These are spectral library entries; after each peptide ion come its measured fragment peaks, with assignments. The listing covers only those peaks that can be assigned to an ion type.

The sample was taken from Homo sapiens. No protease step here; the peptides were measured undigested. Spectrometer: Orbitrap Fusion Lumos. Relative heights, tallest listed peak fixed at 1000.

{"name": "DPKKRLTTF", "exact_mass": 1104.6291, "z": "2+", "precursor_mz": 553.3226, "mass": [990.607,1105.637,893.555,765.460,972.597,637.367], "h": [1000,543,62,55,38,12], "label": ["y8","prec","y7","y6","y8-H2O","y5"]}
Match probability: 0.99

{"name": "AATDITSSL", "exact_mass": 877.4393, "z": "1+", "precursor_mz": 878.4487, "mass": [359.155,341.144,444.244,330.164,472.238,143.081,288.118,573.287,201.123,401.202,454.229,244.128,270.108,431.212,555.277,312.154,219.133,284.159,729.336,302.172,115.087], "h": [1000,574,509,442,319,309,234,221,221,204,199,194,180,144,91,87,79,77,74,48,38], "label": ["b4","b4-H2O","a5","int(TDI)","b5","b2","int(ATD)","b6","y2-H2O","int(ATDI)","b5-H2O","b3","int(ATD-H2O)","int(TDIT)","b6-H2O","int(TDI-H2O)","y2","int(ITS-H2O)","b8-H2O","int(ITS)","a2"]}
Match probability: 0.99

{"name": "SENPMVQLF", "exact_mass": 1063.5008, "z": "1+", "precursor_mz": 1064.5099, "mass": [456.227,328.167,428.176,331.124,343.142,411.150,641.260,658.288,542.194,217.082,166.086,769.318,559.216,389.218,640.276,341.218,279.169,442.212,303.129,410.165], "h": [1000,873,845,713,551,526,384,372,362,293,279,264,245,226,218,189,163,159,146,138], "label": ["int(PMVQ)","int(PMV)","b4","b3","int(NPM)","b4-NH3","b6-NH3","b6","b5-NH3","b2","y1","b7-NH3","b5","y3-H2O","b6-H2O","int(VQL)","y2","int(NPMV)","a3","b4-H2O"]}
Match probability: 0.99

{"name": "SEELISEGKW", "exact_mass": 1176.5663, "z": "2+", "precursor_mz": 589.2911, "mass": [606.287,719.371,961.496,346.123,217.081,832.453,459.207,189.086,186.123,390.212,943.486,205.097,519.254,402.197,572.290,243.133,431.211,333.190,441.198,215.138,259.092,159.091,544.298,297.155,231.097,328.113,241.081,501.246,387.186,315.165,199.070,701.357,659.318,303.647,356.217,372.175], "h": [1000,716,655,647,600,428,422,390,256,241,164,141,133,118,102,94,90,75,69,60,60,47,42,40,38,36,36,32,31,29,29,28,25,25,24,24], "label": ["y5","y6","y8","b3","b2","y7","b4","a2","int(GK)","y3","y8-H2O","y1","y4","int(SEGK)","b5","int(EL)","a4","y2","b4-H2O","int(EL-CO)","int(EE)","immonium W","a5","int(EGK-H2O)","int(EE-CO)","b3-H2O","int(EE-H2O)","y4-H2O","int(ISEG)","int(EGK)","b2-H2O","y6-H2O","b6","y5(2+)","int(ELI)","int(EEL)"]}
Match probability: 0.99

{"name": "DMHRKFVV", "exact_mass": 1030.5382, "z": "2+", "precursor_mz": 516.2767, "mass": [1031.545,914.468,815.397,886.473,785.477,916.515,797.382,787.404,668.328,648.420,219.079,897.437,217.155], "h": [1000,339,164,149,139,132,62,52,45,31,22,20,19], "label": ["prec","b7","b6","a7","y6","y7","b6-H2O","a6","b5","y5","a2","b7-NH3","y2"]}
Match probability: 0.99

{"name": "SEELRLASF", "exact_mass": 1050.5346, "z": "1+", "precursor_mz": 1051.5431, "mass": [706.424,346.123,835.464,615.308,598.281,1033.534,217.081,576.314,459.206], "h": [1000,576,464,430,430,278,225,162,147], "label": ["y6","b3","y7","b5","b5-NH3","prec-H2O","b2","y5-NH3","b4"]}
Match probability: 0.98